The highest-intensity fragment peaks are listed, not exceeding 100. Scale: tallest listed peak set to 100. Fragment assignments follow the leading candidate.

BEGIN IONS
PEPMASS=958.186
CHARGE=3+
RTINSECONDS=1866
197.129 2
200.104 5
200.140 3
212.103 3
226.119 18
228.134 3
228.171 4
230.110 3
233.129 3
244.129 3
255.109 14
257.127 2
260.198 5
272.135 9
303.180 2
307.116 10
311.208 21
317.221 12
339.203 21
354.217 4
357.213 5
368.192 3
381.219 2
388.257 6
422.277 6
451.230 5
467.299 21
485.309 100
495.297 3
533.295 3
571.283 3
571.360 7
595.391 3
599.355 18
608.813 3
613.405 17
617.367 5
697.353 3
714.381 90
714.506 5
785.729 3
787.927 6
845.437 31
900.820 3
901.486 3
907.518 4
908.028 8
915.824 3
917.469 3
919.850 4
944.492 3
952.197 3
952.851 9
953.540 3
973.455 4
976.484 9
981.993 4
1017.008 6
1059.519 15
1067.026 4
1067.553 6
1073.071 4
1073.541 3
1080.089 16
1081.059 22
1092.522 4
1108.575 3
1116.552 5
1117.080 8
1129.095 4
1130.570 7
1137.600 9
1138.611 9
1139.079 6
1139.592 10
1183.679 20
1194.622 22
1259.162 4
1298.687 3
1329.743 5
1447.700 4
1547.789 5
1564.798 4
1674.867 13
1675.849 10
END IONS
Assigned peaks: 485.309 y5; 714.381 b6; 845.437 b14^2; 1194.622 b21^2; 339.203 int(PAGL); 1183.679 y12; 599.355 b5; 226.119 int(PAG); 613.405 y6; 1080.089 y20^2; 1059.519 b9; 255.109 b2-NH3; 317.221 y3; 272.135 b2; 1137.600 y21^2; 908.028 y17^2 13C; 1130.570 b20^2; 571.360 a5; 1017.008 b18^2; 388.257 y4; 787.927 b13^2; 200.104 int(QA); 260.198 y2; 919.850 y25^3; 907.518 y17^2; 354.217 int(KPAG); 1129.095 y21-NH3^2; 228.171 int(VK); 944.492 b8; 917.469 b16^2; 697.353 b6-NH3; 368.192 b3-NH3; 228.134 int(QV); 952.197 precursor-H2O^3; 200.140 int(QV-CO); 257.127 int(GQA)
Interpretation: DRLTIN[+0.9840]MVDRVLFDSGQAQVKPAGLK - 99%
Molecular formula: C125H210N36O39S | Calculated mass: 2871.5277 Da | Share of listed intensity explained: 64% | Backbone bonds with an ion: 15 of 25 | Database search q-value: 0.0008 | Source protein: OmpA-like domain-containing protein (NITMOv2_2507, A0A0K2GD97) | Residues: 380-405 | Taxon: Nitrospira moscoviensis | Observed mass: 2871.536 Da

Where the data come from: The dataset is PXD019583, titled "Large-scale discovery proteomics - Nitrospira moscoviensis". Sample organism: Nitrospira moscoviensis. Conditions of this sample: strain: M-1; genome: NZ_CP011801.1; material: cells; medium: NOB mineral salts medium with nitrite; setting: membrane bioreactor, steady state; extract: membrane protein fraction (DDM solubilised). Protease used: trypsin. Instrument used: Q Exactive.